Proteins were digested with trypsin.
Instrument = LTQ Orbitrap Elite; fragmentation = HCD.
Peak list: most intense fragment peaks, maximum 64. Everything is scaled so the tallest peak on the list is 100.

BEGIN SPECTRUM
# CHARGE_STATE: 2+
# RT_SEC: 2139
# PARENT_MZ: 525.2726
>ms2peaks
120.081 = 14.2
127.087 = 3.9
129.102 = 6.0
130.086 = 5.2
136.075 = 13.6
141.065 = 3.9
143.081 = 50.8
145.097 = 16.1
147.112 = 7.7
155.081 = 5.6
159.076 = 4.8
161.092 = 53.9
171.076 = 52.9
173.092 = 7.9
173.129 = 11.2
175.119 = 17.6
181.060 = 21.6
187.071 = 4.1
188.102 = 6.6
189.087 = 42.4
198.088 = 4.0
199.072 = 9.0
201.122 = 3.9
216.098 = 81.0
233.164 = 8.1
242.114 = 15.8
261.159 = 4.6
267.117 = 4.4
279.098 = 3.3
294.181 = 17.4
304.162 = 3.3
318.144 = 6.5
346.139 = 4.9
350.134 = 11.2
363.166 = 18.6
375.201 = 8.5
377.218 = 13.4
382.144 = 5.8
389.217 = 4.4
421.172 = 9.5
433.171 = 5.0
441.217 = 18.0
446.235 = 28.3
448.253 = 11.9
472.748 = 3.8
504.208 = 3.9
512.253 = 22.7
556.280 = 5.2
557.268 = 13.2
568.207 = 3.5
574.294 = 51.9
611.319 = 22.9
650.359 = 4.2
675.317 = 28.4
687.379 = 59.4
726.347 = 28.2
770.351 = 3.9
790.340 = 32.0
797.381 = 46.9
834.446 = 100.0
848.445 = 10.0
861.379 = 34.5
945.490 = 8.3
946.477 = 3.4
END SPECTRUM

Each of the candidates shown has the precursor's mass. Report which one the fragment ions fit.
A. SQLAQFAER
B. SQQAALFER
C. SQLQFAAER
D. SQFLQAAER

Candidate D.

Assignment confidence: 99%
Interpreted peaks:
mz,ion
175.119,y1
304.162,y2
375.201,y3
446.235,y4
574.294,y5
687.379,y6
834.446,y7
216.098,b2
363.166,b3
556.280,y5-H2O
557.268,y5-NH3
472.748,y8-H2O 2+
198.088,b2-H2O
199.072,b2-NH3
346.139,b3-NH3
188.102,a2
389.217,internal QFL
120.081,imm. F